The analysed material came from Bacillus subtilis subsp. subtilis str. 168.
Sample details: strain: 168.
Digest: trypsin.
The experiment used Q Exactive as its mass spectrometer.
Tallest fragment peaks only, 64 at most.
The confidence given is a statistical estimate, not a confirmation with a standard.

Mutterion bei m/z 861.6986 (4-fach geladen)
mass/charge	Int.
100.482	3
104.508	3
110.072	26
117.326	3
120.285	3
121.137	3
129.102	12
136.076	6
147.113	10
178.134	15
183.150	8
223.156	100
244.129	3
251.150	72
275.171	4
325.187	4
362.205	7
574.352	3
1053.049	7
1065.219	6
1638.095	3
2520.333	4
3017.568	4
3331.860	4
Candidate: HIPLNSYASLDKPIFDEESDRTLLDVISGAK [tentative, 60%]; or none of these [tentative, 40%]
Neutral mass: 3442.765 Da
Annotated peaks:
147.113	y1
275.171	y3
362.205	y4
574.352	y6
1053.049	y19²⁺
1065.219	y29³⁺
251.150	b2
129.102	y1-H2O
223.156	a2
244.129	DK internal
325.187	PLN internal
110.072	imm. H
136.076	imm. Y